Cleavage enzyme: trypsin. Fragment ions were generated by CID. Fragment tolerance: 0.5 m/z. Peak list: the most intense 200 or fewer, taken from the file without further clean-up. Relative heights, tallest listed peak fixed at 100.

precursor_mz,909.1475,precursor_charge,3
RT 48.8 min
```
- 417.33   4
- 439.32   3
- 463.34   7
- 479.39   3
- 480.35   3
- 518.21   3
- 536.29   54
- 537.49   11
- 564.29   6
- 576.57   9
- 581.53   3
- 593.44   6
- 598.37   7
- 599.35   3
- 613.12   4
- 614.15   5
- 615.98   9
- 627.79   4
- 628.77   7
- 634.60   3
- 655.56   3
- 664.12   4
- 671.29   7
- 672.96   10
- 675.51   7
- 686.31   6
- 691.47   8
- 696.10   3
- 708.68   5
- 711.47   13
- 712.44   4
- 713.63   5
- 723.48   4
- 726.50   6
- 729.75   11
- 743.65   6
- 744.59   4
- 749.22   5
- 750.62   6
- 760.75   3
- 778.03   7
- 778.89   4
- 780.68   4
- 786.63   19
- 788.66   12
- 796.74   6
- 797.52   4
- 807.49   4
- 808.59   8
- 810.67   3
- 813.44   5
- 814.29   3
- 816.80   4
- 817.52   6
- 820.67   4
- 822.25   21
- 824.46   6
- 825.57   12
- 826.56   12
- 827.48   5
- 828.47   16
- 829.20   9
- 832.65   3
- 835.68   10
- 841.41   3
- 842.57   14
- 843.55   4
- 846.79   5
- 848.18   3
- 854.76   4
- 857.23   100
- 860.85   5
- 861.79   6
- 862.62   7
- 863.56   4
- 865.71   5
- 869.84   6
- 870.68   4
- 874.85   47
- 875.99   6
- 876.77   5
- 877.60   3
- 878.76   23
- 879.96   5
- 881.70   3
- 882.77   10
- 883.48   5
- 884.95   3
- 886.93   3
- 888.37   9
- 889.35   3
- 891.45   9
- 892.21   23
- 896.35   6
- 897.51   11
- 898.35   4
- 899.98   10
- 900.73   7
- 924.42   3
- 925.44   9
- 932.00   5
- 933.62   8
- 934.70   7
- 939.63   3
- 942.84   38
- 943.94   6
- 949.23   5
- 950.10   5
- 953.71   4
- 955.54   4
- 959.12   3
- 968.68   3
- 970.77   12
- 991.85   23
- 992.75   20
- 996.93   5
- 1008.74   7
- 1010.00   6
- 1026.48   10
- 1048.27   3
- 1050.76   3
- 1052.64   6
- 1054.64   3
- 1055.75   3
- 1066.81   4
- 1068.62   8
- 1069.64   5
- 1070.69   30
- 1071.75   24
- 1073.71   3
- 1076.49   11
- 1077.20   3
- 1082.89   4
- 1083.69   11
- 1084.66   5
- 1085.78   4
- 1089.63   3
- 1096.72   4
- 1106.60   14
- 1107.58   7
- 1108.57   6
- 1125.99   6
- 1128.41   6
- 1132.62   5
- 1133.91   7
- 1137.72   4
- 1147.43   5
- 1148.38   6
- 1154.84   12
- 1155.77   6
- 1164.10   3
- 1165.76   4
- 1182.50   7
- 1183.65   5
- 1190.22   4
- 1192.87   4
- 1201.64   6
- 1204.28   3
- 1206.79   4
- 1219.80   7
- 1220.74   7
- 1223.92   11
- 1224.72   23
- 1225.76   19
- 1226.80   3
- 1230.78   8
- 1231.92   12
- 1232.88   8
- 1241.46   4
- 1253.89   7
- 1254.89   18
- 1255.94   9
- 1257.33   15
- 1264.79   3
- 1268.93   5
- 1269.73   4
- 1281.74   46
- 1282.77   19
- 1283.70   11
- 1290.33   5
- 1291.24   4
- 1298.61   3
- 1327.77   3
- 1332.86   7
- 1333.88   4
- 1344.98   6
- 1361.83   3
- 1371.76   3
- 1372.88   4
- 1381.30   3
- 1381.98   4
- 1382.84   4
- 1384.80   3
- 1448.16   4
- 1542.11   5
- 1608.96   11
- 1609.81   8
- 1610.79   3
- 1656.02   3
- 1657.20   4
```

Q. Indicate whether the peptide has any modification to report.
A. Yes. To report: carbamidomethylation on C15.

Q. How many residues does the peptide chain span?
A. Its length is 26 residues.

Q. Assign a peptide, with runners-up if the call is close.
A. VTEEGNLVQLANLNC(cam)PGQIVISGTAK (prob. 99%)

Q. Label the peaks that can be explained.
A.
536.29	y11^2
942.84	y18^2
1070.69	y11
1071.75	y11 13C
878.76	y17^2
822.25	y16^2
786.63	y15^2
828.47	b15^2
842.57	b8
970.77	b9
1154.84	b11
788.66	y8
825.57	b8-NH3
1083.69	b10
729.75	y14^2
1026.48	b19^2
672.96	y13^2
615.98	y12^2
576.57	y6
1230.78	y12
675.51	y7
463.34	y5
1155.77	b11 13C
1084.66	b10 13C
1657.20	b15 13C
843.55	b8 13C
1656.02	b15

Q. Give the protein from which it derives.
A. Malonyl CoA-acyl carrier protein transacylase (fabD, P71019), residues 149 to 174.

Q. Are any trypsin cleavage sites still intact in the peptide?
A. There are none.

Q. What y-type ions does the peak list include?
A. y5, y6, y7, y8, y11, y12, y13, y14, y15, y16, y17 and y18.